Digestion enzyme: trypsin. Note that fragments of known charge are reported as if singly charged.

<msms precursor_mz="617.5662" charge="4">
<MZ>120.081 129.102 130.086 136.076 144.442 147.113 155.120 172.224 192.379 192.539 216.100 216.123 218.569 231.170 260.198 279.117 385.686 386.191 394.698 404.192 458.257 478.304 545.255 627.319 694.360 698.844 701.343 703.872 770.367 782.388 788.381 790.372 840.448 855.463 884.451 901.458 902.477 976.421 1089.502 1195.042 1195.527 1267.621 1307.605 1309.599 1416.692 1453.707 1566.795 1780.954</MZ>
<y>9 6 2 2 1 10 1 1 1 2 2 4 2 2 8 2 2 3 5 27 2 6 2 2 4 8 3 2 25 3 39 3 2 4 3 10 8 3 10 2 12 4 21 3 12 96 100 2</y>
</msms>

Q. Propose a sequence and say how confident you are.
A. KTVEENSILGEFNREQDAFIK
P(correct): 0.99

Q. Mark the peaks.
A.
ion	m/z
immonium F	120.081
y1-18	129.102
y1-17	130.086
y1	147.113
y2	260.198
b7-18^2	385.686
b7^2	394.698
b4	458.257
y4	478.304
y11^2	698.844
b6	701.343
b7-18	770.367
b7	788.381
y14^2	840.448
b8-17	884.451
b8	901.458
y10	1267.621
y12	1453.707
y13	1566.795

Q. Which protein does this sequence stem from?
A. Synapse-associated protein of 47 kDa isoform X3 (LOC118277781, A0A9R0DGG2, Spodoptera frugiperda), residues 198 to 218; the same sequence is also encoded elsewhere (other genes: 1).